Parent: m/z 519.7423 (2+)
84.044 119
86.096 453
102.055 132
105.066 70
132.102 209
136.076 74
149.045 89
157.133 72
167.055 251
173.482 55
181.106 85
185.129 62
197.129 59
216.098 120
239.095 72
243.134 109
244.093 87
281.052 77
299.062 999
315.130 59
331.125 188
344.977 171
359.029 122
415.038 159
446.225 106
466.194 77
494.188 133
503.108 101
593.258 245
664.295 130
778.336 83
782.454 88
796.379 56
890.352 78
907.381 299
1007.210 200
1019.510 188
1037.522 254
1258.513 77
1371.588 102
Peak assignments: 132.10 (y1), 446.23 (y4), 216.10 (b2), 331.13 (b3), 494.19 (b4), 593.26 (b5), 664.30 (b6), 778.34 (b7), 907.38 (b8), 243.13 (y2-H2O), 890.35 (b8-NH3), 466.19 (a4), 315.13 (internal ANE), 84.04 (E-H2O immonium), 86.10 (L/I immonium), 102.06 (E immonium), 136.08 (Y immonium)
Match: SQDYVANEL
Probability correct: 99%
Close rivals: none
Mods: none
Calculated monoisotopic mass: 1037.4666 Da
Matched intensity: 43%
Bonds covered: 7 of 8
Observed mass: 1037.470 Da

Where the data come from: Derived from Homo sapiens. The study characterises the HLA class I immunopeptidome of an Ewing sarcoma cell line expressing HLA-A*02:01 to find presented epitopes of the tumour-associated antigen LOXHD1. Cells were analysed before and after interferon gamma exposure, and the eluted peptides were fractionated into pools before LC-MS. The peptides were measured without protease digestion. Spectra were acquired on Orbitrap Fusion.